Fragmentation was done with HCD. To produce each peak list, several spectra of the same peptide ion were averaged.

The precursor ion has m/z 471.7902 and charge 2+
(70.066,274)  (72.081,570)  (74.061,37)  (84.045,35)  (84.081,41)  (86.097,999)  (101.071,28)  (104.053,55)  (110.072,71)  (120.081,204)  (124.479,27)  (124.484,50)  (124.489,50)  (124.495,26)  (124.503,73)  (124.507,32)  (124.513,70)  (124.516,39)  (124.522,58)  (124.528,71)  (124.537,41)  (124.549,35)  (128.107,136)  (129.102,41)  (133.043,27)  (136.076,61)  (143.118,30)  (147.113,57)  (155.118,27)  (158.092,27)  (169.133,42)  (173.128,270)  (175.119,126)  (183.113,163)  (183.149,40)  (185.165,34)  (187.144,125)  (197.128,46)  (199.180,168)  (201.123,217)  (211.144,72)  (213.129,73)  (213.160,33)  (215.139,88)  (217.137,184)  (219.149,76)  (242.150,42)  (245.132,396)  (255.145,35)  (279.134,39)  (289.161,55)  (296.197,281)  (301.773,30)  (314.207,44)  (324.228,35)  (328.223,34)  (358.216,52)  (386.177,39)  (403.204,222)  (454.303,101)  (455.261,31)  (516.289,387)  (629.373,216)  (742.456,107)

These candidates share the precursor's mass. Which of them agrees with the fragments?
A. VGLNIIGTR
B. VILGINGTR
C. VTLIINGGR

Pick C, VTLIINGGR.

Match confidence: almost certain
Peak labels:
y1	175.12
y3	289.16
y4	403.20
y5	516.29
y6	629.37
y7	742.46
b2	201.12
b3	314.21
y1-NH3	158.09
y4-NH3	386.18
b2-H2O	183.11
b3-H2O	296.20
a2	173.13
internal TL-CO	187.14
internal TL-H2O	197.13
internal TL	215.14
internal TLI	328.22
internal LIIN	454.30
imm V	72.08
imm T	74.06
imm L/I	86.10